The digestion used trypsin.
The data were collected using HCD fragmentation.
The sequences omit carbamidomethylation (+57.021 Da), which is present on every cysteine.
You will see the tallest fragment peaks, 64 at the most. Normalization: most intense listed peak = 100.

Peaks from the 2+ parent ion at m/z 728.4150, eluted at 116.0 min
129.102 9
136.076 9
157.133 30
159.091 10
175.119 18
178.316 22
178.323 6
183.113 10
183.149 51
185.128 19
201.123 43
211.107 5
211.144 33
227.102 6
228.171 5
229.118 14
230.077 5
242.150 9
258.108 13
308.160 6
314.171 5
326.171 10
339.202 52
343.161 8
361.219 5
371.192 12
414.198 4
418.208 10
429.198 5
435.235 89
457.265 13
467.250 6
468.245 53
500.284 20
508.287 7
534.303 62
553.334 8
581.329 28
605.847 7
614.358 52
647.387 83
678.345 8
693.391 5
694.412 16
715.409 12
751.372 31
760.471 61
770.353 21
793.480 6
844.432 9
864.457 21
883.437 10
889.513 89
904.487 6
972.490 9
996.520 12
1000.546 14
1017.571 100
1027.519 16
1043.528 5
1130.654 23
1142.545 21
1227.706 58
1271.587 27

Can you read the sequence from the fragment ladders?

Precursor neutral mass is 1454.815 Da (m/z 728.4150, charge state 2+).

From the C-terminus, the y series, with water plus one proton (19.018) as its origin:
y1 175.119: +156.101 = R
y3 435.235: +260.116 = a mass that would fit L/I + M(+15.99), or P + Y
y4 534.303: +99.068 = V
y5 647.387: +113.084 = L/I
y6 760.471: +113.084 = L/I
y7 889.513: +129.042 = E
y8 1017.571: +128.058 = Q
y9 1130.654: +113.083 = L/I
y10 1227.706: +97.052 = P
From the end of the y ladder to the whole peptide (MH+): 228.12 = a mass that would fit D + L/I, or E + V

Reading from the N-terminal end, the b series starts at a proton (1.007):
b2 229.118: +228.111 = a mass that would fit D + L/I, or E + V, or M + P
b3 326.171: +97.053 = P

So far the sequence reads (228.111 Da)PLQELLV(260.116 Da)R, with masses in place of the unread parts. Mass does not tell L from I, so L stands for either.

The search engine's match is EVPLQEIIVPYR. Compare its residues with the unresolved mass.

EV accounts for the 228.111 gap (calc. 228.111).
PY accounts for the 260.116 gap (calc. 260.116).
Peptide mass: 1454.813 Da (calculated).

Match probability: 0.99
Assigned peaks: {"y8": 1017.571, "y7": 889.513, "y3": 435.235, "y5": 647.387, "y4": 534.303, "y6": 760.471, "y10": 1227.706, "int(PLQE)": 468.245, "y10^2": 614.358, "int(PLQ)": 339.202, "int(PL-CO)": 183.149, "a2": 201.123, "int(PL)": 211.144, "int(PLQEI)": 581.329, "y9": 1130.654, "y8-H2O^2": 500.284, "y1": 175.119, "int(PLQEII)": 694.412, "b2": 229.118, "y8-NH3": 1000.546, "int(QE)": 258.108, "int(LQE)": 371.192, "b3": 326.171, "y3-NH3": 418.208, "imm Y": 136.076, "int(LQ)": 242.150, "b6-H2O": 678.345, "y10-NH3^2": 605.847, "b3-H2O": 308.160, "b2-H2O": 211.107}